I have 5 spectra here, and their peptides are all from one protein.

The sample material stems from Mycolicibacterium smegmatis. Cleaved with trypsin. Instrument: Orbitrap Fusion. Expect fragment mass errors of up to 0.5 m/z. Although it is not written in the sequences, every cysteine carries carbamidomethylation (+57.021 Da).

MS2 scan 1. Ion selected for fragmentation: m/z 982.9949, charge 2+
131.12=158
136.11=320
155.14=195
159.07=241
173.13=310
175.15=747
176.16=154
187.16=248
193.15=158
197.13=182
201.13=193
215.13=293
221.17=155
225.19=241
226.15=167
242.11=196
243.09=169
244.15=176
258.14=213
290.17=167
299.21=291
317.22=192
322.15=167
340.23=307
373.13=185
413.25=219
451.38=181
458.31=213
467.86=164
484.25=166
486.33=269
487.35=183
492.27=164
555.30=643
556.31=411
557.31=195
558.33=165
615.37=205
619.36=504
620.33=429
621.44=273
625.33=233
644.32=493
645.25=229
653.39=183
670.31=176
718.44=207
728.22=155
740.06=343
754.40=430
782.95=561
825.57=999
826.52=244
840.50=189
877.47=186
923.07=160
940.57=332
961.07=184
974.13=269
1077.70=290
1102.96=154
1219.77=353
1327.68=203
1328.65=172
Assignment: ITADGPGEFHDPLGGLAAAR [confident, 99%]
Fragment assignments: 175.15 is y1, 187.16 is a2, 197.13 is b2-H2O, 215.13 is b2, 258.14 is a3, 299.21 is y3-H2O, 317.22 is y3, 458.31 is b5, 555.30 is b6, 558.33 is y6, 615.37 is y7, 619.36 is b12^2, 754.40 is y15^2, 782.95 is y16^2, 825.57 is y9, 826.52 is y9+i, 840.50 is y17^2, 940.57 is y10, 974.13 is precursor-H2O^2, 1077.70 is y11

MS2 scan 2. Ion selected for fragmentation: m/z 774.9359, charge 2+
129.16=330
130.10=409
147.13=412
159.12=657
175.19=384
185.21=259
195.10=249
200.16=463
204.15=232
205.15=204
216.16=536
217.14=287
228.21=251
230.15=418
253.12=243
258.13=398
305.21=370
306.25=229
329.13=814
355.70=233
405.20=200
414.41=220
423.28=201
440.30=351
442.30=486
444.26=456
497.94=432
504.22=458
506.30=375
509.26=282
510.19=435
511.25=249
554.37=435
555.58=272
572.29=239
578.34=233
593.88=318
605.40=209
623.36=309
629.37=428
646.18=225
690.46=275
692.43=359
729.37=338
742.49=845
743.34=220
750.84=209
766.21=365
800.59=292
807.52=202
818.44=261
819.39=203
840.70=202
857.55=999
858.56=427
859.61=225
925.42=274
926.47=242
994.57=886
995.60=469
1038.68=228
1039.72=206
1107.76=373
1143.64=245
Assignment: WAALLHDIGKPATR [confident, 99%]
Fragment assignments: 175.19 is y1, 230.15 is a2, 258.13 is b2, 329.13 is b3, 442.30 is b4, 444.26 is y4, 497.94 is y9^2, 554.37 is y10^2 or y5-H2O, 572.29 is y5, 629.37 is y6, 692.43 is b6, 742.49 is y7, 743.34 is y7+i, 766.21 is precursor-H2O^2, 807.52 is b7, 857.55 is y8, 858.56 is y8+i, 994.57 is y9, 995.60 is y9+i, 1107.76 is y10

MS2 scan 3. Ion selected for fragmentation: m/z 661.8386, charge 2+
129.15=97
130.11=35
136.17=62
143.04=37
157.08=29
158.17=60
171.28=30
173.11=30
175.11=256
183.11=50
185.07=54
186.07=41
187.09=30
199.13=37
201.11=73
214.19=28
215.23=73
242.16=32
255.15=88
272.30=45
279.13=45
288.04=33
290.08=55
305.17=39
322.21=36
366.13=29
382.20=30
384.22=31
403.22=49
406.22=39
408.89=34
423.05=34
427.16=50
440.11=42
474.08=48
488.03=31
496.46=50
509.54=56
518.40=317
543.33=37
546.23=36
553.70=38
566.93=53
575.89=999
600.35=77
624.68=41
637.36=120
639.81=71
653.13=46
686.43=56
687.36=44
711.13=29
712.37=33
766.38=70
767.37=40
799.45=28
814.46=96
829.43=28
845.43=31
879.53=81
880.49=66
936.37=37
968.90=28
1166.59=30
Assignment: GDDRLEITTFR [confident, 99%]
Fragment assignments: 157.08 is y1-H2O, 158.17 is y1-NH3, 173.11 is b2, 175.11 is y1, 288.04 is b3, 305.17 is y2-NH3, 322.21 is y2, 406.22 is y3-NH3, 427.16 is b4-NH3, 518.40 is y8^2, 575.89 is y9^2, 637.36 is y5, 686.43 is b6, 766.38 is y6, 767.37 is y6+i, 799.45 is b7, 879.53 is y7

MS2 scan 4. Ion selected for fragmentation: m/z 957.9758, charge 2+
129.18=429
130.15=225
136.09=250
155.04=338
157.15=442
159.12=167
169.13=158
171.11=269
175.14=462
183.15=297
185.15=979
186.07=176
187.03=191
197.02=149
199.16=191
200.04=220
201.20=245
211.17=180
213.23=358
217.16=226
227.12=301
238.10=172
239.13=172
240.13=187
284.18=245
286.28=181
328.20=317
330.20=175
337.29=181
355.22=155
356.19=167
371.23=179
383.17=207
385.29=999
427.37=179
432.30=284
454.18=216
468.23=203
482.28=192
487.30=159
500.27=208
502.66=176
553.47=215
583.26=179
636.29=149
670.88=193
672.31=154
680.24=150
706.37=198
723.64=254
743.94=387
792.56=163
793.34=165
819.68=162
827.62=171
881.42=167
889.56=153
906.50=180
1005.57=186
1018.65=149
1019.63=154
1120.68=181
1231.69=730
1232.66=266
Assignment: VLDTPSAPEVSFGDDPLR [confident, 99%]
Fragment assignments: 157.15 is y1-H2O, 175.14 is y1, 185.15 is a2, 213.23 is b2, 328.20 is b3, 385.29 is y3, 482.28 is y4-H2O, 500.27 is y4, 672.31 is y6, 743.94 is y14^2, 906.50 is y8, 1005.57 is y9, 1231.69 is y11, 1232.66 is y11+i

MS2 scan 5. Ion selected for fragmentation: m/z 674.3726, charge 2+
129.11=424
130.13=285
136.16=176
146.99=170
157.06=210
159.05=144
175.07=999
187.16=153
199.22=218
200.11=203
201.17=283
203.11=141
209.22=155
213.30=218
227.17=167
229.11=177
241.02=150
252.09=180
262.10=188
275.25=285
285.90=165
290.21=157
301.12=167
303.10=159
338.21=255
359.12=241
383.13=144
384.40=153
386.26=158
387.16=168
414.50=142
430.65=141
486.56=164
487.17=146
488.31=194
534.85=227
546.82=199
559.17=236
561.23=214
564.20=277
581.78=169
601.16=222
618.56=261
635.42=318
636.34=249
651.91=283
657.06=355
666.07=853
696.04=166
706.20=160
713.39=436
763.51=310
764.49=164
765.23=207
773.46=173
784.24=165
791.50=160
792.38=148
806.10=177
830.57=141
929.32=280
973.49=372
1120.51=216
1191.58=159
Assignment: RYVTDAGPLLSR [confident, 99%]
Fragment assignments: 129.11 is a1, 136.16 is imm. Y, 157.06 is y1-H2O, 175.07 is y1, 262.10 is y2, 303.10 is b2-NH3, 488.31 is y4, 635.42 is b5, 706.20 is b6, 713.39 is y7, 763.51 is b7, 764.49 is b7+i, 929.32 is y9, 973.49 is b9, 1191.58 is y11

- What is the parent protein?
  Poly(A) polymerase PcnA (pcnB, I7GBZ5).

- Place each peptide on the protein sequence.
  GDDRLEITTFR (97-107), ITADGPGEFHDPLGGLAAAR (144-163), VLDTPSAPEVSFGDDPLR (166-183), WAALLHDIGKPATR (295-308), RYVTDAGPLLSR (371-382).

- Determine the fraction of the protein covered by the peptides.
  16% coverage, from 75 of 480 residues.